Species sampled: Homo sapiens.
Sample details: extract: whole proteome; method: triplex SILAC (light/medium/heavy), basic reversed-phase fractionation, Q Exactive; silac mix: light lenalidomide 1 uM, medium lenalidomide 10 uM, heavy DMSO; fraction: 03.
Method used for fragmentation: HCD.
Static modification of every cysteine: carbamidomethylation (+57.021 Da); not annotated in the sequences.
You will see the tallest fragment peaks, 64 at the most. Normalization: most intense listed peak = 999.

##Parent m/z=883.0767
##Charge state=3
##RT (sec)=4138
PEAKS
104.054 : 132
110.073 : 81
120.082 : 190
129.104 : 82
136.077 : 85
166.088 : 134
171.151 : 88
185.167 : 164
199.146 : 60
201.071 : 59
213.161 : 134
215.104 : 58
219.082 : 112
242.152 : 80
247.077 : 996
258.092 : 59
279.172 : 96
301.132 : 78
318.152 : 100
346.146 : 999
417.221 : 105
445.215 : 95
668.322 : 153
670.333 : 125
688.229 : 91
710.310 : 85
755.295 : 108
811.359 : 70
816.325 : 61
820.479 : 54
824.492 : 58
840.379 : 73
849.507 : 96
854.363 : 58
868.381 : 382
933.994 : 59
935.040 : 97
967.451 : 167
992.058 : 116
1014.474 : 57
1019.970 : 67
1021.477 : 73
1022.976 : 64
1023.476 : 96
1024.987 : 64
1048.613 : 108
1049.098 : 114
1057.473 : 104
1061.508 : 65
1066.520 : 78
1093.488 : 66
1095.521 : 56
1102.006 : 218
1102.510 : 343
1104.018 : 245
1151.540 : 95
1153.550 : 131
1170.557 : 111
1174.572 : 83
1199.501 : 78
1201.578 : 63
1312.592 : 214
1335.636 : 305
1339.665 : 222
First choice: MDVVGTGQCHNIPCEEGDKLQLF
Confidence: 0.90
Modifications: only the fixed ones
Explained intensity: 57%
Source protein: Gamma-interferon-inducible protein 16 (IFI16, Q16666)
Protein positions: 343-365
Protein's organism: Homo sapiens
Measured neutral mass: 2646.208 Da
Peak labels: y1 (166.088), y2 (279.172), y11 (1335.636), y11^2+ (668.322), y17^2+ (1022.976), y19^2+ (1102.006), y20^2+ (1151.540), b2 (247.077), b3 (346.146), b4 (445.215), b11 (1199.501), b12 (1312.592), y19-NH3^2+ (1093.488), a2 (219.082), a3 (318.152), a4 (417.221), internal VV-CO (171.151), internal VV (199.146), internal DV (215.104), internal LQ (242.152), internal PC (258.092), internal PCEEGD (688.229), imm(M) (104.054), imm(H) (110.073), imm(F) (120.082), y17^2+ 13C (1023.476), y19^2+ 13C (1102.510)